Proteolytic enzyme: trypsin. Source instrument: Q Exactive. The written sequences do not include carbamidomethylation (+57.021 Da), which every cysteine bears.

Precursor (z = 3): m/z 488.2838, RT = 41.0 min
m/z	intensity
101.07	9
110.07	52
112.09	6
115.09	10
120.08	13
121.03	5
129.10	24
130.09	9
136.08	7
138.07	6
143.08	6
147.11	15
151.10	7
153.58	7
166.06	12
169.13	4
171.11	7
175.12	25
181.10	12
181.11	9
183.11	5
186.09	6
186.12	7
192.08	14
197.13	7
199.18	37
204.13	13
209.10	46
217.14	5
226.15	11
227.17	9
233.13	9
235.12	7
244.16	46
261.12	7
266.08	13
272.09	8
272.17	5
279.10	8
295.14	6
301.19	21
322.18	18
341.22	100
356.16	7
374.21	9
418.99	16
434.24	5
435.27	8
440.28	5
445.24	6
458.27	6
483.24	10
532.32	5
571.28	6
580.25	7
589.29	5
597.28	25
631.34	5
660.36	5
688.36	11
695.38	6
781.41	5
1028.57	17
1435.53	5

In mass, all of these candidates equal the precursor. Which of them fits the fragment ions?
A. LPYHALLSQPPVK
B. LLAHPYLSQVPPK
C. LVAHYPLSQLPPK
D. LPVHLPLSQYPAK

Option B, LLAHPYLSQVPPK.

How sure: very high
Interpreted peaks:
101.07: imm(Q)
110.07: imm(H)
129.10: y1-18
130.09: y1-17
136.08: imm(Y)
147.11: y1
171.11: y3(2+)
199.18: a2
226.15: y2-18
227.17: b2
244.16: y2
322.18: internal LAH
341.22: y3
374.21: internal PYL
435.27: b4
440.28: y4
532.32: b5
589.29: internal PYLSQ
695.38: b6
1028.57: y9